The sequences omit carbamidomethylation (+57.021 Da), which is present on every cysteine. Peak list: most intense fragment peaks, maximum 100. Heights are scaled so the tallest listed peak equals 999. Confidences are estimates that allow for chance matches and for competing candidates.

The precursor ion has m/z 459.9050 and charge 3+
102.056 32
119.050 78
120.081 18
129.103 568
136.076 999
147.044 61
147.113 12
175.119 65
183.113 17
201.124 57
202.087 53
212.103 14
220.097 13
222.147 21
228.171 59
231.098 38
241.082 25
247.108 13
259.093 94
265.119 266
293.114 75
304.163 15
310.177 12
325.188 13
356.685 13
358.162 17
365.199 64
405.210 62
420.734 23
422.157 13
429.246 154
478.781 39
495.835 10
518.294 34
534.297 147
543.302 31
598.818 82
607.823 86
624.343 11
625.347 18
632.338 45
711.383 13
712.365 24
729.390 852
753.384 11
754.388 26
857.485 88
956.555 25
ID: YEEVKPNLTER
Probability correct: 0.99
Elemental formula: C60H96N16O21 | Calculated monoisotopic mass: 1376.6936 Da | Bond coverage: 10 of 10 | Organism: Homo sapiens | Observed mass: 1376.693 Da
Interpreted peaks: 175.12 [y1]; 304.16 [y2]; 405.21 [y3]; 518.29 [y4]; 632.34 [y5]; 729.39 [y6]; 365.20 [y6++]; 857.49 [y7]; 429.25 [y7++]; 956.56 [y8]; 478.78 [y8++]; 543.30 [y9++]; 607.82 [y10++]; 293.11 [b2]; 422.16 [b3]; 711.38 [y6-H2O]; 712.37 [y6-NH3]; 356.69 [y6-NH3++]; 420.73 [y7-NH3++]; 534.30 [y9-H2O++]; 598.82 [y10-H2O++]; 265.12 [a2]; 212.10 [int. PN]; 228.17 [int. VK]; 231.10 [int. TE]; 241.08 [int. EE-H2O]; 259.09 [int. EE]; 325.19 [int. PNL]; 358.16 [int. EEV]; 102.06 [imm(E)]; 136.08 [imm(Y)]

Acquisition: Sample species: Homo sapiens. Recorded for this sample: material: bladder tissue; method: LC-MS/MS, Q Exactive HF. The method of fragmentation was HCD.